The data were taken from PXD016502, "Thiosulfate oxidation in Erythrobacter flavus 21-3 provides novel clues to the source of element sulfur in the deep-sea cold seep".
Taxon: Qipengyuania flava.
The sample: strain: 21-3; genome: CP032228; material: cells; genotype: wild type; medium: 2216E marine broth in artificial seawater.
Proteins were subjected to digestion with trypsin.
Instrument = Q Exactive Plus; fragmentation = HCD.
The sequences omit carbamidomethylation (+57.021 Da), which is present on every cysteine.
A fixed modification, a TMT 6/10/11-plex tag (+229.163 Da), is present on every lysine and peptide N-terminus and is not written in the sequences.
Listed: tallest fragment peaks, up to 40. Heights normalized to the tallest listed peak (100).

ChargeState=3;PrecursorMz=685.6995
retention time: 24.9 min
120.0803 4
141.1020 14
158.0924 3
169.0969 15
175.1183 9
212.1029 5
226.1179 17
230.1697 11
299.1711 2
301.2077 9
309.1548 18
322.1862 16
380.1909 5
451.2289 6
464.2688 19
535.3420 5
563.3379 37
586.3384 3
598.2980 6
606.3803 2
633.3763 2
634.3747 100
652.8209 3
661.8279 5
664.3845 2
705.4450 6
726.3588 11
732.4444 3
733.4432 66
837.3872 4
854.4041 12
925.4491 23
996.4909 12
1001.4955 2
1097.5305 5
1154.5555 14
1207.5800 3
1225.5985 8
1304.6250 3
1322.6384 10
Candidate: AYVAVPAGTAAQQFEFR
Match confidence: 0.99
Mods: only the fixed ones; Neutral mass: 2054.077 Da
Peak annotations:
120.0803 4 F immonium
141.1020 14 int PA-CO
158.0924 3 y(1)-NH3
169.0969 15 int PA
175.1183 9 y(1)
212.1029 5 ?
226.1179 17 y(3)++
230.1697 11 whole tag
299.1711 2 ?
301.2077 9 b(1)
309.1548 18 ?
322.1862 16 y(2)
380.1909 5 ?
451.2289 6 y(3)
464.2688 19 b(2)
535.3420 5 a(3)
563.3379 37 b(3)
586.3384 3 ?
598.2980 6 y(4)
606.3803 2 a(4)
633.3763 2 ?
634.3747 100 b(4)
652.8209 3 y(12)-H2O++
661.8279 5 y(12)++
664.3845 2 ?
705.4450 6 a(5)
726.3588 11 y(5)
732.4444 3 ?
733.4432 66 b(5)
837.3872 4 y(6)-NH3
854.4041 12 y(6)
925.4491 23 y(7)
996.4909 12 y(8)
1001.4955 2 ?
1097.5305 5 y(9)
1154.5555 14 y(10)
1207.5800 3 y(11)-H2O
1225.5985 8 y(11)
1304.6250 3 y(12)-H2O
1322.6384 10 y(12)